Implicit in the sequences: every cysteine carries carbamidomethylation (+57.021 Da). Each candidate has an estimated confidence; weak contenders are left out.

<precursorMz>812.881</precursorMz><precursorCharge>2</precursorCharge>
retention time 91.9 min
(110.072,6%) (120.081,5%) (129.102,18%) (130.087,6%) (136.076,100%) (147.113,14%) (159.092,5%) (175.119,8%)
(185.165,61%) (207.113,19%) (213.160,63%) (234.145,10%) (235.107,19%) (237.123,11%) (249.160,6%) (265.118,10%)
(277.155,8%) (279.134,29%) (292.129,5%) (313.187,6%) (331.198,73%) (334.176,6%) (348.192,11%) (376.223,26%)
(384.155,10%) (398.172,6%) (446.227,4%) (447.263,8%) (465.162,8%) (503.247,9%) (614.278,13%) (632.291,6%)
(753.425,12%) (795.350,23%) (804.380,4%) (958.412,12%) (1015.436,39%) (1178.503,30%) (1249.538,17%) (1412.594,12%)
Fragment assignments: y1 +K = 147.11; y2 +S = 234.15; y3 +P = 331.20; y4 +D = 446.23; y5 +G = 503.25; y6 +T(+27.99) = 632.29; y7 +Y = 795.35; y8 +Y = 958.41; y9 +G = 1015.44; y10 +Y = 1178.50; y11 +A = 1249.54; y12 +Y = 1412.59; b2 +VL = 213.16; b3 +Y = 376.22; b4 +A = 447.26; y1-H2O = 129.10; y1-NH3 = 130.09; y3-H2O = 313.19; y6-H2O = 614.28; a2 = 185.17; YA-CO internal = 207.11; YA internal = 235.11; LY-CO internal = 249.16; LY internal = 277.16; AYG internal = 292.13; LYA internal = 348.19; YGY internal = 384.16; YAY internal = 398.17; YT(+27.99)GD internal = 465.16; immonium Y = 136.08
Peptide call: VLYAYGYYT(+27.99)GDPSK
ID confidence: 90%
Theoretical neutral mass: 1623.7457 Da
Bonds covered: 12 of 13
Species: Mus musculus
Neutral mass: 1623.747 Da
Order taken from the database: V1-L2

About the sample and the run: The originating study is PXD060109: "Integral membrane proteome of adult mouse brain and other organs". This sample is of Mus musculus origin. Sample details: genotype: wild type; material: heart; extract: integral membrane fraction (carbonate-extracted); time: adult. The peptides come from proteins digested with trypsin.